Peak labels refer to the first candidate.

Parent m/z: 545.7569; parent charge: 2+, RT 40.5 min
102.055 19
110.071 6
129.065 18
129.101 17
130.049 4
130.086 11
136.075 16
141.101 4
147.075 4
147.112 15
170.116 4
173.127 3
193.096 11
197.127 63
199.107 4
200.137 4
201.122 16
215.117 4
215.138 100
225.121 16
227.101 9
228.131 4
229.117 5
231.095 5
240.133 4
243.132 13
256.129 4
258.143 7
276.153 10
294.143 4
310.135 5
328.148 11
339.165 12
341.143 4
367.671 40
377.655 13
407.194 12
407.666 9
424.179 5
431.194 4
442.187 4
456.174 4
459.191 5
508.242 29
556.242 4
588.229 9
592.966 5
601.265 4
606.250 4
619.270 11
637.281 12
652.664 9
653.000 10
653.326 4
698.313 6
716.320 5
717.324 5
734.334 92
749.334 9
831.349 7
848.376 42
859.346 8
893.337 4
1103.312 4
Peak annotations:
147.112	y1
276.153	y2
407.194	y3
508.242	y4
637.281	y5
734.334	y6
367.671	y6++
848.376	y7
243.132	b2
129.101	y1-H2O
130.086	y1-NH3
258.143	y2-H2O
619.270	y5-H2O
716.320	y6-H2O
831.349	y7-NH3
225.121	b2-H2O
339.165	b3-H2O
102.055	a1
215.138	a2
199.107	internal PE-CO
200.137	internal IN-CO
227.101	internal PE
228.131	internal IN
231.095	internal ET
310.135	internal PET-H2O
328.148	internal PET
341.143	internal NPE
459.191	internal PETM
588.229	internal PETME
Proposed sequence: EINPETMEK [confident]
Formula: C45H75N11O18S
Calculated mass: 1089.5012 Da
Error: -1.8 ppm
Share of listed intensity explained: 65%
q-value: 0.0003
Protein match: Iron-containing alcohol dehydrogenase (GXM18_03900, A0ABX6J7A6)
Position in protein: 372-380
Species: Blautia producta
Precursor neutral mass: 1089.499 Da

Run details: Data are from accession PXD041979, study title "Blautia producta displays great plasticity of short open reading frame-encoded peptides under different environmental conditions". The sample was taken from Blautia producta ATCC 27340 = DSM 2950. Proteins were proteolysed with trypsin. Fragmented by HCD.